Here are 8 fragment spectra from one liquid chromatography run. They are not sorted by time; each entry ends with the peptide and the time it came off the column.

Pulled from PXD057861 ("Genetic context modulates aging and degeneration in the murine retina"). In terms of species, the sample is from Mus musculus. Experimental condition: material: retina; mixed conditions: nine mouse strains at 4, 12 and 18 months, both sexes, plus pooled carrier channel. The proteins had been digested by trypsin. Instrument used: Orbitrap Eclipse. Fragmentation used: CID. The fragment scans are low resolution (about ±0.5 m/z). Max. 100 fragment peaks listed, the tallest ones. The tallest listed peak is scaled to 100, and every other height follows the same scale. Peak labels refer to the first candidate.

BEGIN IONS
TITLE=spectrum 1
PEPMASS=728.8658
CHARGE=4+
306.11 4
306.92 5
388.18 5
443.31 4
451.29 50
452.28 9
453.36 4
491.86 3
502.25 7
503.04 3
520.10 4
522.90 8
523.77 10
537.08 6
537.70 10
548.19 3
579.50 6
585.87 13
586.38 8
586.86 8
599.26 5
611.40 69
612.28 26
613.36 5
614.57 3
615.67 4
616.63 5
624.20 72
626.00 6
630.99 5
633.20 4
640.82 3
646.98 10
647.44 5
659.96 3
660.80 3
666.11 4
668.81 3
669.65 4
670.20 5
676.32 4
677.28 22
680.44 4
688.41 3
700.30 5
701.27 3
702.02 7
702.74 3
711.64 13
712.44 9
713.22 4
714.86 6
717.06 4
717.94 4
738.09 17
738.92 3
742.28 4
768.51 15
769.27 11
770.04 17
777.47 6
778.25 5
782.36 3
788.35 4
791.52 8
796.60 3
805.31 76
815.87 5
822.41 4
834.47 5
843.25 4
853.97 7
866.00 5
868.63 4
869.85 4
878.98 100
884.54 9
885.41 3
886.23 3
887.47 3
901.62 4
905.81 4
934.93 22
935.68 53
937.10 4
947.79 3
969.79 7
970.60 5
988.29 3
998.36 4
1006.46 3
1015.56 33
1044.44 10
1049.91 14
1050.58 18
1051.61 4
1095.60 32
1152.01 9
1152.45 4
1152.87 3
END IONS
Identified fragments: 451.29 y1, 611.40 y2, 884.54 y4, 1044.44 y5, 522.90 y5^2+, 805.31 b13^2+, 934.93 b15^2+, 1152.01 b18^2+, 452.28 y1 isotope, 612.28 y2 isotope, 885.41 y4 isotope
Peptide call: [TMTpro]-IDYGTGHEAAFAAFLC[Carbamidomethyl]C[Carbamidomethyl]LC[Carbamidomethyl]K[TMTpro] (confident)
tR = 119.4 min

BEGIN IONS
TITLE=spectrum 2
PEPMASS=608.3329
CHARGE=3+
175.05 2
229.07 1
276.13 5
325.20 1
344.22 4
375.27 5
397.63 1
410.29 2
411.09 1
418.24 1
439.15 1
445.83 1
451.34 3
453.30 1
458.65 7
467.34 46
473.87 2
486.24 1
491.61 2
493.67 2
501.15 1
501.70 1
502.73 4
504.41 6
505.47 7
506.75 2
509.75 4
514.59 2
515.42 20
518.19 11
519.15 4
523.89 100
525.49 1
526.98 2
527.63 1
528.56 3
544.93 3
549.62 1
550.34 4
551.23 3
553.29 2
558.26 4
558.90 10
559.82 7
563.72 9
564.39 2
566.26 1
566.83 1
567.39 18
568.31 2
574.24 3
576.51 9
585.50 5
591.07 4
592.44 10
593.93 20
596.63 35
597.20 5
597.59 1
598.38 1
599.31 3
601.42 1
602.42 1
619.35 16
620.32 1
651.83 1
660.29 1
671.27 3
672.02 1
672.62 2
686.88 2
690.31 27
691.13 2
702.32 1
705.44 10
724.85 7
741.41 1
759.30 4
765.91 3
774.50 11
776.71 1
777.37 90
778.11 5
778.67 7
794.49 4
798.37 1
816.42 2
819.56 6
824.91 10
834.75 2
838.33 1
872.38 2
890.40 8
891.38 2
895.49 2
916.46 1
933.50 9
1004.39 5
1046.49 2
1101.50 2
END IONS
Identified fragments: 276.13 y2, 375.27 y3, 504.41 y4, 619.35 y5, 690.31 y6, 777.37 y7, 890.40 y8, 502.73 y9^2+, 505.47 b2, 592.44 b3, 705.44 b4, 819.56 b5, 933.50 b6, 467.34 b6^2+, 523.89 b7^2+, 567.39 b8^2+, 724.85 b11^2+, 774.50 b12^2+, 824.91 b13^2+, 593.93 b9-H2O^2+, 564.39 a3, 620.32 y5 isotope, 691.13 y6 isotope, 891.38 y8 isotope
Peptide call: [TMTpro]-TVSLNNLSADEVTR (confident)
tR = 75.1 min

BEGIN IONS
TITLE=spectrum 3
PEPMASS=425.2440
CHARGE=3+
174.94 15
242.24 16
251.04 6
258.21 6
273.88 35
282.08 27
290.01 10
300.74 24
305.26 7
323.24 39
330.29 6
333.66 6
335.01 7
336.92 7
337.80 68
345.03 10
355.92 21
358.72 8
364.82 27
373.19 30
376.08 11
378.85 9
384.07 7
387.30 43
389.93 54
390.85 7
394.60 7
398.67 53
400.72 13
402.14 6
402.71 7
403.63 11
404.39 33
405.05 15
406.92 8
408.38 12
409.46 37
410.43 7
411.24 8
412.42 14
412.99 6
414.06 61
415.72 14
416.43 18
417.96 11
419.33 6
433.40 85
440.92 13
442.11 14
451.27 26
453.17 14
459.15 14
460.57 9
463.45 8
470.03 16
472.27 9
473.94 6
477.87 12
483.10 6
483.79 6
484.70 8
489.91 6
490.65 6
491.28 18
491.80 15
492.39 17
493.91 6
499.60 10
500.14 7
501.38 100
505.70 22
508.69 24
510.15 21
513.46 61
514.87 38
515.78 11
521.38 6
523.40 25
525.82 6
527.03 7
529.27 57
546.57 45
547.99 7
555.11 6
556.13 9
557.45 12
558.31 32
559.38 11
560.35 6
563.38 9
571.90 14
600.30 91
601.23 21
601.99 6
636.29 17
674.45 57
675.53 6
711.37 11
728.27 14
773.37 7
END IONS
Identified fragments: 501.38 y5, 600.30 y6, 300.74 y6^2+, 364.82 y7^2+, 433.40 b2, 546.57 b3, 674.45 b4, 387.30 b5^2+, 601.23 y6 isotope, 675.53 b4 isotope
Peptide call: [TMTpro]-GALQVGDGPR (probable)
tR = 29.5 min

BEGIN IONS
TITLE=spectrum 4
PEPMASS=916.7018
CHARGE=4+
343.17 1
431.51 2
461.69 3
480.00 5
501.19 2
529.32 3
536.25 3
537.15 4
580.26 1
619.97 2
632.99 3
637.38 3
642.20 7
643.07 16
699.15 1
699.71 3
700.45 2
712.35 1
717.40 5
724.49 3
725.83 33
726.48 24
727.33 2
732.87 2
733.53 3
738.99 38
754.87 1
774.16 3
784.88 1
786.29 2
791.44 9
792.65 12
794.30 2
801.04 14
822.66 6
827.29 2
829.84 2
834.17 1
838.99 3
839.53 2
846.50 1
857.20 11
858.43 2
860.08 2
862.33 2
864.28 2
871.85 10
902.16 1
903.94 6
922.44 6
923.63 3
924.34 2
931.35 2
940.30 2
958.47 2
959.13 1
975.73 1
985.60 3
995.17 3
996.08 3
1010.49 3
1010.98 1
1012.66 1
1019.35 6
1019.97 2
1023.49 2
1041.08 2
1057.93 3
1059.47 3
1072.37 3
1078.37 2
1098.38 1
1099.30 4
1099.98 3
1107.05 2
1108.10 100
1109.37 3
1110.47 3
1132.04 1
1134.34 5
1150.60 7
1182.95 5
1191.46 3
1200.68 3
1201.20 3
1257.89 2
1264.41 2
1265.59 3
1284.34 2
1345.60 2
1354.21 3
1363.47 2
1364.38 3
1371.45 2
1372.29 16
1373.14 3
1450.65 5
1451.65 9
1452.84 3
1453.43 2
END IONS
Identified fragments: 724.49 y4, 792.65 y11^2+, 857.20 y12^2+, 995.17 y14^2+, 738.99 y16^3+, 1200.68 y17^2+, 801.04 y17^3+, 637.38 b4, 791.44 b6, 922.44 b7, 1150.60 b9, 1450.65 b11, 725.83 b11^2+, 1041.08 b16^2+, 923.63 b7 isotope
Peptide call: [TMTpro]-STSGPGMPMNWPQFEEWNPDLPHTTAK[TMTpro] (confident)
tR = 111.8 min

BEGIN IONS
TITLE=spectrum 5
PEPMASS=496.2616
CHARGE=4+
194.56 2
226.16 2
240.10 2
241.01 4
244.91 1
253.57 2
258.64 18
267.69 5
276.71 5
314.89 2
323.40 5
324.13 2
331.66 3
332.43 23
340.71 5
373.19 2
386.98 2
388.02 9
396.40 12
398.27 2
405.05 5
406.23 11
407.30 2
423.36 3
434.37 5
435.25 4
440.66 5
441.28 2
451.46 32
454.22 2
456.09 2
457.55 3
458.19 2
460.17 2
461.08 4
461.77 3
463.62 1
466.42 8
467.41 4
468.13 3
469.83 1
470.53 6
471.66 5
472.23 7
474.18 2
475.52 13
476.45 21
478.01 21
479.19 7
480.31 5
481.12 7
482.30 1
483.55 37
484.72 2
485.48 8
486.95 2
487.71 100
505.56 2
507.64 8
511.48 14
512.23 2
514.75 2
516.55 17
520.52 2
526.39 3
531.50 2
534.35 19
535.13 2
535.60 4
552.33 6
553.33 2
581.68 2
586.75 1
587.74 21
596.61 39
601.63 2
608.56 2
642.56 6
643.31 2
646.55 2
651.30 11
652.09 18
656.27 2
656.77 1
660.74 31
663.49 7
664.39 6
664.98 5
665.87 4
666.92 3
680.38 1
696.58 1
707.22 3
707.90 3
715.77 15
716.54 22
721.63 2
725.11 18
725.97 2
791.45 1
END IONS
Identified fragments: 451.46 y1, 552.33 y2, 516.55 y6^2+, 596.61 y7^2+, 660.74 y8^2+, 725.11 y9^2+, 483.55 y9^3+, 406.23 b1, 534.35 b2, 396.40 b4^2+, 476.45 b5^2+, 651.30 b8^2+, 332.43 b3^2+ or y3-H2O^2+, 407.30 b1 isotope, 553.33 y2 isotope
Peptide call: [TMTpro]-TQEQC[Carbamidomethyl]VHNETK[TMTpro] (confident)
tR = 28.9 min

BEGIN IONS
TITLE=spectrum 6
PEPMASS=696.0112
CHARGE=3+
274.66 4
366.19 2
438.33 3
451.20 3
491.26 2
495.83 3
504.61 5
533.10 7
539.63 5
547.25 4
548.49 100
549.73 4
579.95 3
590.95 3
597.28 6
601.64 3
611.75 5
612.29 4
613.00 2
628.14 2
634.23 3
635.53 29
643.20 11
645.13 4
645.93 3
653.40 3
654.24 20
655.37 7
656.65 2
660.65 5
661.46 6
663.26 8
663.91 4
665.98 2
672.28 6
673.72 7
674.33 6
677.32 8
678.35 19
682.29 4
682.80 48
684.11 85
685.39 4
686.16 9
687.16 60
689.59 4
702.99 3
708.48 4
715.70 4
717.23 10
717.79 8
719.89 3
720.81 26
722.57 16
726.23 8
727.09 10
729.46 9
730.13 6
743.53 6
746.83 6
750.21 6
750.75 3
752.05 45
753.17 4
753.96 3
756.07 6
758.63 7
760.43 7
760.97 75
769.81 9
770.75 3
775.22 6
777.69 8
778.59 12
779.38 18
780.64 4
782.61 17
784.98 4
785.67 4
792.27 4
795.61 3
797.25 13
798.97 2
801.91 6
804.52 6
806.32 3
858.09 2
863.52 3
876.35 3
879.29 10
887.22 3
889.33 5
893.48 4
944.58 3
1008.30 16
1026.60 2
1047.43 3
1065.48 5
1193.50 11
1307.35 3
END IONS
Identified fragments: 451.20 y1, 548.49 y2, 635.53 y3, 722.57 y4, 779.38 y5, 893.48 y6, 663.26 b4, 750.21 b5, 879.29 b6, 1008.30 b7, 1065.48 b8, 1193.50 b9, 654.24 b10^2+, 682.80 b11^2+, 769.81 b13^2+, 717.23 b12-H2O^2+, 760.97 b13-H2O^2+
Peptide call: [TMTpro]-GDDASEEGQNGSSPK[TMTpro] (confident)
tR = 35.3 min

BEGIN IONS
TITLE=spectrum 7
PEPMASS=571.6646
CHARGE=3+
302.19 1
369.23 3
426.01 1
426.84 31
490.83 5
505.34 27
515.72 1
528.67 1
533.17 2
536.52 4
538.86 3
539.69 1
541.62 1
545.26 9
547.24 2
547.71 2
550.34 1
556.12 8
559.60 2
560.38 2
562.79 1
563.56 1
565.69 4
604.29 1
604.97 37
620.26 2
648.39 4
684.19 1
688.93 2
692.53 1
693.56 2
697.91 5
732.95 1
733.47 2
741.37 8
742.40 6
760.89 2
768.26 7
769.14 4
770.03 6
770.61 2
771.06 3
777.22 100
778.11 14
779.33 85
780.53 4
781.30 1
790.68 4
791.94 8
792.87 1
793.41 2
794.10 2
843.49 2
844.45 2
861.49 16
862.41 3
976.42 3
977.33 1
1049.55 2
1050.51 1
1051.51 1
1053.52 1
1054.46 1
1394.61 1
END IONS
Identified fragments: 505.34 y5, 861.49 y8, 976.42 y9, 369.23 b1^2+, 426.84 b2^2+, 490.83 b3^2+, 604.97 b5^2+, 648.39 b6^2+, 697.91 b7^2+, 741.37 b8^2+, 770.03 b9^2+, 844.45 y8-NH3, 760.89 b9-H2O^2+, 862.41 y8 isotope, 977.33 y9 isotope
Peptide call: [TMTpro]-K[TMTpro]DQLDSVSGR (confident)
tR = 45.0 min

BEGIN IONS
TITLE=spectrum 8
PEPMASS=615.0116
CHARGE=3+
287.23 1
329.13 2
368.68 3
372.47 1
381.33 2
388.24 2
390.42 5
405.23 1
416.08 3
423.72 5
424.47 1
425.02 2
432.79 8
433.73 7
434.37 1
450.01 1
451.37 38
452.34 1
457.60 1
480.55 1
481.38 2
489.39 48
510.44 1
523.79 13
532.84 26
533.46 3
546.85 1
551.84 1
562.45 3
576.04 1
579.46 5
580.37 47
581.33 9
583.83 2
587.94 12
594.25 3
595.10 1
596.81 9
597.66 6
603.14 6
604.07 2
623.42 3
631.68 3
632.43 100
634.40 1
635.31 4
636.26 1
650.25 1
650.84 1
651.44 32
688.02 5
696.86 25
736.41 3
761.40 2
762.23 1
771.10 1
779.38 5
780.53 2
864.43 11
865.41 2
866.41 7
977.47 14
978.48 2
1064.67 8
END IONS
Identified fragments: 451.37 y1, 580.37 y2, 651.44 y3, 779.38 y4, 866.41 y5, 635.31 b3, 736.41 b4, 864.43 b5, 432.79 b5^2+, 977.47 b6, 489.39 b6^2+, 1064.67 b7, 532.84 b7^2+, 596.81 b8^2+, 632.43 b9^2+, 696.86 b10^2+, 423.72 b5-H2O^2+, 523.79 b7-H2O^2+, 587.94 b8-H2O^2+, 623.42 b9-H2O^2+, 688.02 b10-H2O^2+, 452.34 y1 isotope, 581.33 y2 isotope, 636.26 b3 isotope, 780.53 y4 isotope, 865.41 b5 isotope, 978.48 b6 isotope
Peptide call: [TMTpro]-GSWTQLSQAEK[TMTpro] (confident)
tR = 71.4 min